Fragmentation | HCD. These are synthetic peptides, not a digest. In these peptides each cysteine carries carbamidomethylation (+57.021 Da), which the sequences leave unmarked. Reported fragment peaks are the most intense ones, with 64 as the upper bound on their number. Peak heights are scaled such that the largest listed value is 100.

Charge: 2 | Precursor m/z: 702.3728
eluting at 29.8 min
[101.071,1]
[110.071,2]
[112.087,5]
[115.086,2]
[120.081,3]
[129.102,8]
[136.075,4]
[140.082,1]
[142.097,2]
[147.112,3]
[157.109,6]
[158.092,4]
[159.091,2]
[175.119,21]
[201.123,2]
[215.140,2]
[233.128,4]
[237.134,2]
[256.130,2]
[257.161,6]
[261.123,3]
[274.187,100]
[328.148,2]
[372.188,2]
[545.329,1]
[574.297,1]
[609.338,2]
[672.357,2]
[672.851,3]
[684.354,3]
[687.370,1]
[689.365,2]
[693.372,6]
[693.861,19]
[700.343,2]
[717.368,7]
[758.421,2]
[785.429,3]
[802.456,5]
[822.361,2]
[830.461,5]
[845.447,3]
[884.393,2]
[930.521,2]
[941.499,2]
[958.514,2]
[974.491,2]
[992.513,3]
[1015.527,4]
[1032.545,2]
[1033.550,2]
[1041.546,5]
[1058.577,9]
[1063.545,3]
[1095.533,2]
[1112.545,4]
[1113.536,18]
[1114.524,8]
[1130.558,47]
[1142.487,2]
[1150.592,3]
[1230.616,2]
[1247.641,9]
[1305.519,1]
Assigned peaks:
175.119 y1+
274.187 y2+
574.297 y5+
687.370 y6+
758.421 y7+
845.447 y8+
992.513 y9+
1063.545 y10+
1150.592 y11+
1247.641 y12+
717.368 b7+
830.461 b8+
958.514 b9+
1015.527 b10+
1130.558 b11+
157.109 y1-H2O+
158.092 y1-NH3+
257.161 y2-NH3+
372.188 y3-NH3+
974.491 y9-H2O+
1230.616 y12-NH3+
237.134 b2-NH3+
700.343 b7-NH3+
941.499 b9-NH3+
1112.545 b11-H2O+
1113.536 b11-NH3+
802.456 a8+
930.521 a9+
693.372 prec-H2O++
693.861 prec-NH3++
256.130 int(PSA)
101.071 immonium Q
112.087 immonium R-NH3
120.081 immonium F
Interpretation: RPSAFSAIQGDVR (confidence 99%)
Mods: none
Formula: C60H98N20O19
Calculated mass: 1402.7317 Da
Share of listed intensity explained: 78%
Order not fixed by the main ion series: none